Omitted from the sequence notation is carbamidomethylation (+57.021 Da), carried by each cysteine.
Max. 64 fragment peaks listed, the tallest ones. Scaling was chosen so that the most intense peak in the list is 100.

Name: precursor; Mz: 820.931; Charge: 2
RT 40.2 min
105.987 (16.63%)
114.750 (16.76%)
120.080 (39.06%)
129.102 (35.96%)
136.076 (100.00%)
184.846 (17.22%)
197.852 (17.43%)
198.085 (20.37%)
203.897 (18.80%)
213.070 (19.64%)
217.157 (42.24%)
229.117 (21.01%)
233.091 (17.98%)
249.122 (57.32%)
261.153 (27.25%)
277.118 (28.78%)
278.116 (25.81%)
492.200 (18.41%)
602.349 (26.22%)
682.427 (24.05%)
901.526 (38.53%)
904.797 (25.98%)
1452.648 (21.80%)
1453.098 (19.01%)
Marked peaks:
y2: 261.153
y5: 602.349
y8: 901.526
b2: 277.118
y1-H2O: 129.102
a2: 249.122
int(DL): 229.117
int(YN): 278.116
imm(F): 120.080
imm(Y): 136.076
First choice: EFYNSVSLVDLINK
Confidence in the match: probable
Mods: none; Elemental formula: C75H117N17O24; Bonds covered: 4 of 13

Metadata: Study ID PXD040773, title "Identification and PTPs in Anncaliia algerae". The biological material was derived from Anncaliia algerae. Sample details: material: purified polar tubes from germinated spores; extract: total extract: 2.5% SDS with 100 mM DTT. Cleavage enzyme: trypsin. Precursors were fragmented using HCD; instrument: Q Exactive HF.